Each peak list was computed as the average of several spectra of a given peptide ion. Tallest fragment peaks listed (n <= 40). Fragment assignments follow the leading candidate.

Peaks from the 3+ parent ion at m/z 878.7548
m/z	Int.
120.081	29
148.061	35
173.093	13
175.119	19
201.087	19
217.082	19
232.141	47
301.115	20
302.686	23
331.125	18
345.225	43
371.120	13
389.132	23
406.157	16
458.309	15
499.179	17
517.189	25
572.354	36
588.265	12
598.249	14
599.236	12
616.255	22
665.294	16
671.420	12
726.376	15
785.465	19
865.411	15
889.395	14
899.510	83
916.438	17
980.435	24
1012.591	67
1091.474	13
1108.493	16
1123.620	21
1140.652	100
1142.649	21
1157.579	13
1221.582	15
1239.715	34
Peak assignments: 665.29: y6, 865.41: y8, 980.44: y9, 1108.49: y10, 1221.58: y11, 201.09: b2, 726.38: b7, 916.44: y9-CH4SO, 1091.47: y10-NH3, 1157.58: y11-CH4SO, 173.09: a2
What it could be:
1) AEGQQLVNQAM[Oxidation]GGILQDSINEM[Oxidation]GAK (prob. 90%)
Modified residues: oxidation on M11 and oxidation on M22
Chemical formula: C107H180N32O41S2
Calculated monoisotopic mass: 2633.2425 Da
Share of listed intensity explained: 17%
From protein: Uncharacterized protein YggN (yggN, P0ADS9)
Residues: 154-178
Order taken from the database: A1-E2, G3-V7, N8-I14, S18-I19, N20-K25

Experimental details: The analysed material came from Escherichia coli. Frag. method: HCD.